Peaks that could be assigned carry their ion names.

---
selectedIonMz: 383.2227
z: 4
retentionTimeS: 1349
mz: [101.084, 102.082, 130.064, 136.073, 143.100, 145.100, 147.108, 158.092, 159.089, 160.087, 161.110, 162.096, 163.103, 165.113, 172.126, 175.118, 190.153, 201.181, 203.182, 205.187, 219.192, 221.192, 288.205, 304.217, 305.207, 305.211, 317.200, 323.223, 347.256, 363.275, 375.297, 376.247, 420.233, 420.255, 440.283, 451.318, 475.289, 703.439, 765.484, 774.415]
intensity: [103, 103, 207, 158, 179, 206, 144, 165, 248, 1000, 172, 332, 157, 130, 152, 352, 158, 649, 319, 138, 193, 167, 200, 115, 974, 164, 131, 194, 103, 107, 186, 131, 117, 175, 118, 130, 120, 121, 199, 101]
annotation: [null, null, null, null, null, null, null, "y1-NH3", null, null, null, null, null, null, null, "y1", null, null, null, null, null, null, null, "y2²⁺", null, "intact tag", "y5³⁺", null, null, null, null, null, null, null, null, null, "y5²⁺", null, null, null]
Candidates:
- [iTRAQ8plex]-FEDLNK[iTRAQ8plex]R (85%)
PTMs: an iTRAQ 8-plex tag on the N-terminus and an iTRAQ 8-plex tag on K6
Theoretical neutral mass: 1528.8823 Da
Precursor error: -13.4 ppm
Bonds covered: 3 of 6
Measured neutral mass: 1528.862 Da
Residues the ladder does not order: F1-E2, D3-N5

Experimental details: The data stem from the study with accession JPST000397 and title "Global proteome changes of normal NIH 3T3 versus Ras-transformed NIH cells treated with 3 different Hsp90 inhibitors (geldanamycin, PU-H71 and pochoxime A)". The biological source of the sample is Mus musculus. The sample: material: cultured fibroblast cells; time: 24 h treatment; medium: DMEM with 10% fetal bovine serum; mixed in run: normal NIH-3T3 and Ras-transformed NIH-3T3 cells treated with vehicle (DMSO), geldanamycin, PU-H71 or pochoxime A. Protein cleavage by trypsin. Note that the instrument was TripleTOF 5600.